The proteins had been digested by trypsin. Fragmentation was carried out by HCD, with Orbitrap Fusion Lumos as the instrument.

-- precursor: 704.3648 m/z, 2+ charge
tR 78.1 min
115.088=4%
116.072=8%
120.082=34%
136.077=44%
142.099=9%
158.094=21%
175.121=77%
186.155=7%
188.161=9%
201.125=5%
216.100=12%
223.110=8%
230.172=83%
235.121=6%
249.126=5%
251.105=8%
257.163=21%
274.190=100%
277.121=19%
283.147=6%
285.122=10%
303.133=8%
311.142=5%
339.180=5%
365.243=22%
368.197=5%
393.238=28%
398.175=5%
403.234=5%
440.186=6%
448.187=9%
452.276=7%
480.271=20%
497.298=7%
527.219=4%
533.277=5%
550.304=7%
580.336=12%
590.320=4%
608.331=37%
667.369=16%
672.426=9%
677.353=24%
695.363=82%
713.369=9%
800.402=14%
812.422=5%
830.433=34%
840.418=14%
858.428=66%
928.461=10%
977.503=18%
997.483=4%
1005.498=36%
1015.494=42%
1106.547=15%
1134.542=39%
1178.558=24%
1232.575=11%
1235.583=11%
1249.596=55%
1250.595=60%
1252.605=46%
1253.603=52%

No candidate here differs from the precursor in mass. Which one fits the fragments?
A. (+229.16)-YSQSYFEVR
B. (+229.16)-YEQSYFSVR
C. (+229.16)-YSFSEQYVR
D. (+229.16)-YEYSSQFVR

A. Matched b and y ions stand at 15 for A, 5 for B, 7 for C and 5 for D.

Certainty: near certain
Identified fragments: 175.121 -> y1+, 274.190 -> y2+, 403.234 -> y3+, 550.304 -> y4+, 713.369 -> y5+, 800.402 -> y6+, 928.461 -> y7+, 1015.494 -> y8+, 393.238 -> b1+, 480.271 -> b2+, 608.331 -> b3+, 695.363 -> b4+, 858.428 -> b5+, 1005.498 -> b6+, 1134.542 -> b7+, 158.094 -> y1-NH3+, 257.163 -> y2-NH3+, 533.277 -> y4-NH3+, 997.483 -> y8-H2O+, 590.320 -> b3-H2O+, 677.353 -> b4-H2O+, 840.418 -> b5-H2O+, 365.243 -> a1+, 452.276 -> a2+, 580.336 -> a3+, 667.369 -> a4+, 830.433 -> a5+, 977.503 -> a6+, 1106.547 -> a7+, 216.100 -> int SQ, 223.110 -> int SY-CO, 249.126 -> int FE-CO, 251.105 -> int SY, 277.121 -> int FE, 283.147 -> int YF-CO, 285.122 -> int SQS-H2O, 303.133 -> int SQS, 311.142 -> int YF, 398.175 -> int SYF, 440.186 -> int YFE, 527.219 -> int SYFE, 120.082 -> immonium F, 136.077 -> immonium Y, 230.172 -> cleaved tag